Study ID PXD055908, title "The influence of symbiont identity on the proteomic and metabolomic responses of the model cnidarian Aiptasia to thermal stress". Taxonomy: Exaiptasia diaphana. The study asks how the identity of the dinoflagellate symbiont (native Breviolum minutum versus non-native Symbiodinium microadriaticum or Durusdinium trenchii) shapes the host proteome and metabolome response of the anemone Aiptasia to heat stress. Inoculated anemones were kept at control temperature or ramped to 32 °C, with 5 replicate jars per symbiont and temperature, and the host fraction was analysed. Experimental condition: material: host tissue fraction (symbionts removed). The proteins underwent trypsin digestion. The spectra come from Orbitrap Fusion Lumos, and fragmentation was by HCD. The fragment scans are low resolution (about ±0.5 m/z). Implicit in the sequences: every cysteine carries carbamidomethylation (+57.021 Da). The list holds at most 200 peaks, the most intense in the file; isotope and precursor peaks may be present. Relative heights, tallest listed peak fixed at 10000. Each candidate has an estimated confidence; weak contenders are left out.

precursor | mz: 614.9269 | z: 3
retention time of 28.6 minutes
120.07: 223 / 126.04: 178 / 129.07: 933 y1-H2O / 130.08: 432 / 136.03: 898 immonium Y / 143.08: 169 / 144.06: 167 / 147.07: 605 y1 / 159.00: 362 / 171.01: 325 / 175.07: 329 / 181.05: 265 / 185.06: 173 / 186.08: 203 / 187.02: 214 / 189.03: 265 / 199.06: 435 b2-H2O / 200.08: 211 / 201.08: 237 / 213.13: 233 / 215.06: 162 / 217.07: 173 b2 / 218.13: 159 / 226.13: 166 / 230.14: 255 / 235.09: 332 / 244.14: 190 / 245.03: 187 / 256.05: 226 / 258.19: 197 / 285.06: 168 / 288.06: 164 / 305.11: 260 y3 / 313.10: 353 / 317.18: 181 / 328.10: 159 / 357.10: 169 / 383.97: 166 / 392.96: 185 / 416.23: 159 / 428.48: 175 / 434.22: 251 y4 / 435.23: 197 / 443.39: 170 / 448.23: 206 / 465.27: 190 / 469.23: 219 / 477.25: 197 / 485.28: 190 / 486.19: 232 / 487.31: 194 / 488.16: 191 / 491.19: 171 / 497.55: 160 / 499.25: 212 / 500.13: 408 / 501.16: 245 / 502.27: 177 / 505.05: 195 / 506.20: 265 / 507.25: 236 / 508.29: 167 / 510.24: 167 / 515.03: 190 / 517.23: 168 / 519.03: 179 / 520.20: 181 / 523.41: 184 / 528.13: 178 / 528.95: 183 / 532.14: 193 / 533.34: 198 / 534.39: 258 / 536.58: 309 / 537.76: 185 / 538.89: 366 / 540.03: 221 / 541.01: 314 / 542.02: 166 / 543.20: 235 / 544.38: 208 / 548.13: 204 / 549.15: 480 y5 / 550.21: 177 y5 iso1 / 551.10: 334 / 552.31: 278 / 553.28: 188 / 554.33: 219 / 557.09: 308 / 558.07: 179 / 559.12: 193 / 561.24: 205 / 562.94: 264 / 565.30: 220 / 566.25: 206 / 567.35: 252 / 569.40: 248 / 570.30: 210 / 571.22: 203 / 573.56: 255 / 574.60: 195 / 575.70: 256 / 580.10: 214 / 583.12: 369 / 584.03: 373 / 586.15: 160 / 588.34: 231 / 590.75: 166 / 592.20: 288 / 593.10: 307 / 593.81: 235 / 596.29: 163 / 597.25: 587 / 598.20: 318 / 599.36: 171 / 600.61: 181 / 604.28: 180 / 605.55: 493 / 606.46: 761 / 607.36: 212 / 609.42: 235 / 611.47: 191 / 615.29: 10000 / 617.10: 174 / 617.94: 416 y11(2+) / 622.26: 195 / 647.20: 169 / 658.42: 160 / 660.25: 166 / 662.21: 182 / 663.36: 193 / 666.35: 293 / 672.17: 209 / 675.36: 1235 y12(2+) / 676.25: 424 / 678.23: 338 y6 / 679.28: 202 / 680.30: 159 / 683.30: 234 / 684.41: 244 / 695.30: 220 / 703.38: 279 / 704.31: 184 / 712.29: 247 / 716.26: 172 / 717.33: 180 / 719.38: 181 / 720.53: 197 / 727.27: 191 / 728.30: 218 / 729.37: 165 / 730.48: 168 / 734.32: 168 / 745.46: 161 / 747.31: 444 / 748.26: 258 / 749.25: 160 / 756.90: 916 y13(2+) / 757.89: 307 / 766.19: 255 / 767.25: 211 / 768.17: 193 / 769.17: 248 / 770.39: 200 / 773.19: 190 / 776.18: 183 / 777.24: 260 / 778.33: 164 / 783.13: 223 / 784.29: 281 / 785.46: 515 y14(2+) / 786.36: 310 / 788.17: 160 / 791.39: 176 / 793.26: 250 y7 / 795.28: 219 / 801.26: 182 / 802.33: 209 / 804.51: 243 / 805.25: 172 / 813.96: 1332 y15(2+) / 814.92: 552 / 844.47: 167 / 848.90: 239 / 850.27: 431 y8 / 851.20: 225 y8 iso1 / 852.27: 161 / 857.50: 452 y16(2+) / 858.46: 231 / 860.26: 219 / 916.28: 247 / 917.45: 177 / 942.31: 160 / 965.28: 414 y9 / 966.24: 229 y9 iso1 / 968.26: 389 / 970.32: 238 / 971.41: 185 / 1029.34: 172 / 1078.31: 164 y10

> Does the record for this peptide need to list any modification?
No reportable modification.

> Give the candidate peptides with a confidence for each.
ESGGYDRIDGDEDESAK
Reliability: confident, 99%

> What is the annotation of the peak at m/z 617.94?
Identity of m/z 617.94: y11(2+) - the last 11 residues (RIDGDEDESAK), charge 2+.

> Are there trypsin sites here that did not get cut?
Yes; the enzyme missed 1, after R7.

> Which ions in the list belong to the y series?
y1, y3, y4, y5, y6, y7, y8, y9, y10, y11, y12, y13, y14, y15 and y16.

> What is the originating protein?
Sodium/calcium exchanger membrane region domain-containing protein (A0A913XSM6), residues 285 to 301; it is shared, with other genes numbering 1.